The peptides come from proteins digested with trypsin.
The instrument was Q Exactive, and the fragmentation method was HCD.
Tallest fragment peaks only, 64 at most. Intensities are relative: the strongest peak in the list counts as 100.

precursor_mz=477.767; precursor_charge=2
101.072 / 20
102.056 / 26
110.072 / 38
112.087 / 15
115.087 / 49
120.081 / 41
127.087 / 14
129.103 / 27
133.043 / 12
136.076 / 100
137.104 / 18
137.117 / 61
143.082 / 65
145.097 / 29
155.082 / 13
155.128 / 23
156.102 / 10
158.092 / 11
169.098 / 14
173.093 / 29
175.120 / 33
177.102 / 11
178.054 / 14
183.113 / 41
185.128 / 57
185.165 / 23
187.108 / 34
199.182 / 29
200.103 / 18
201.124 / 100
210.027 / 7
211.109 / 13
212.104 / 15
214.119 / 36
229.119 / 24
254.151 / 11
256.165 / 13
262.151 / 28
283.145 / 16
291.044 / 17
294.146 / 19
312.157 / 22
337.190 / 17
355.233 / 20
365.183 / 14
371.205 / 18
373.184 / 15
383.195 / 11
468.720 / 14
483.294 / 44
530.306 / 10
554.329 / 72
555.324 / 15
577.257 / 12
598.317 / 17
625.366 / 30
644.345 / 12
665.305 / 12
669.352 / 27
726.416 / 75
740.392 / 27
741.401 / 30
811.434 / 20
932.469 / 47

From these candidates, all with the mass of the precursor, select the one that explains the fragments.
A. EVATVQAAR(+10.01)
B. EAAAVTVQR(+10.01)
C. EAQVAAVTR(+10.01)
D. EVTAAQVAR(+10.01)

D
b and y ions matched in the spectrum: 5 for A, 1 for B, 2 for C and 8 for D.

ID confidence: 99%
Interpreted peaks: Q immonium (101.072); a1 (102.056); y1 (185.128); a2 (201.124); b2-H2O (211.109); b2 (229.119); y2 (256.165); b3-H2O (312.157); y3 (355.233); b4-H2O (383.195); y4 (483.294); y5 (554.329); y6 (625.366); y7 (726.416)